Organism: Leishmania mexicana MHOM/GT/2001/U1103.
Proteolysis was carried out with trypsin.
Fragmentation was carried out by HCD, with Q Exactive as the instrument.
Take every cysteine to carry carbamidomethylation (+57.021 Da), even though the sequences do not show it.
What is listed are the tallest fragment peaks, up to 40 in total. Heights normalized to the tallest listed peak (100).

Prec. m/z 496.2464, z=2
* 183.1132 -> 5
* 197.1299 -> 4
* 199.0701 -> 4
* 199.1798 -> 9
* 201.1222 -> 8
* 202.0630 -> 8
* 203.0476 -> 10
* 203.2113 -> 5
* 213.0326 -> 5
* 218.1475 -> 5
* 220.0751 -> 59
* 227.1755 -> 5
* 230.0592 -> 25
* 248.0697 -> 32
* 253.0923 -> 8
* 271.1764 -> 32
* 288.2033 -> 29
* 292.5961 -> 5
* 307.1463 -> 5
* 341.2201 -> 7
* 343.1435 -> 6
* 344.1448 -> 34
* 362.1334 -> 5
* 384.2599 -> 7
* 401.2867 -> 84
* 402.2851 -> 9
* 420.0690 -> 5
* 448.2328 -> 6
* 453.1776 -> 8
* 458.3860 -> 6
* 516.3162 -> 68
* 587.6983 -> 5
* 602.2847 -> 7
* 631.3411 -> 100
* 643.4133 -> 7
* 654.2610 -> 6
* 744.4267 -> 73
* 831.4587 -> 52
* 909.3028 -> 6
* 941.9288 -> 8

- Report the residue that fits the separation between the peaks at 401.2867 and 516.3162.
  The spacing comes out at 115.0295. That corresponds to aspartate (D), residue mass 115.0269.

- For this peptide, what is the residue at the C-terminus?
  Arginine, i.e. R.

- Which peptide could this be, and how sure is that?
  #1 CSLDDLLR: 0.99

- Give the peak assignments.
  y2 +LR 288.2033
y3 +L 401.2867
y4 +D 516.3162
y5 +D 631.3411
y6 +L 744.4267
y7 +S 831.4587
b2 +CS 248.0697
y2-NH3 271.1764
y3-NH3 384.2599
b2-H2O 230.0592
b3-H2O 343.1435
a2 220.0751
int SL-H2O 183.1132
int LL-CO 199.1798
int SL 201.1222
int LL 227.1755
int LDD 344.1448

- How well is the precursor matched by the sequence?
  The error is -2.2 ppm relative to the theoretical m/z of 496.2475.

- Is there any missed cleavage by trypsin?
  No missed cleavages.

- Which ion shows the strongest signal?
  The annotation at m/z 631.3411 is y5, which stands for the last 5 residues (DDLLR), charge 1+.